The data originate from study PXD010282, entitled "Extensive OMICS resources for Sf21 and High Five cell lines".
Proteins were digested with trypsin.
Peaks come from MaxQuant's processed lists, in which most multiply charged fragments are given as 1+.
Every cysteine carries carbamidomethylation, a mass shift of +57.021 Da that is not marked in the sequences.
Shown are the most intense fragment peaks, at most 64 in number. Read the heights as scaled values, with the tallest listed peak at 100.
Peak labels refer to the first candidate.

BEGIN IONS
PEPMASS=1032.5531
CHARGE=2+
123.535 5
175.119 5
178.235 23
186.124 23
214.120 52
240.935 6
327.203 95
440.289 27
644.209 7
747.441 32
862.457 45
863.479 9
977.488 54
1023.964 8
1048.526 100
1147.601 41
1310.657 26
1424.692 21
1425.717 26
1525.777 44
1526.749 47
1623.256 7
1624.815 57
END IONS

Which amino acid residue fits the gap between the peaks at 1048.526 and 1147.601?
Gap: 99.075 | Match: valine (V) | Residue mass: 99.068

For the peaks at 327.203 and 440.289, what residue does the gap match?
The gap comes to 113.086. The residue that fits is leucine or isoleucine (L/I), residue mass 113.084.

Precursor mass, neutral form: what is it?
Mass (neutral) 2063.092 Da, computed as (m/z − 1.00728) × 2.

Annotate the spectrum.
175.119 = y1; 747.441 = y7; 862.457 = y8; 977.488 = y9; 1048.526 = y10; 1147.601 = y11; 1310.657 = y12; 1424.692 = y13; 1525.777 = y14; 1624.815 = y15; 214.120 = b2; 327.203 = b3; 440.289 = b4; 186.124 = a2

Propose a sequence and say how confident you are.
NVLIVTNYVAN(deam)DVSSTVVR, high, 99%

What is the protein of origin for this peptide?
Nicotinamide-nucleotide adenylyltransferase (LOC113495149, A0A7E5VMK7, Trichoplusia ni), residues 209 to 227.

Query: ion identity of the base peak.
m/z 1048.526: y10, the last 10 residues (ANDVSSTVVR), charge 1+.

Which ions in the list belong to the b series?
b2, b3 and b4.

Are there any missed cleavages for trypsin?
Zero missed sites.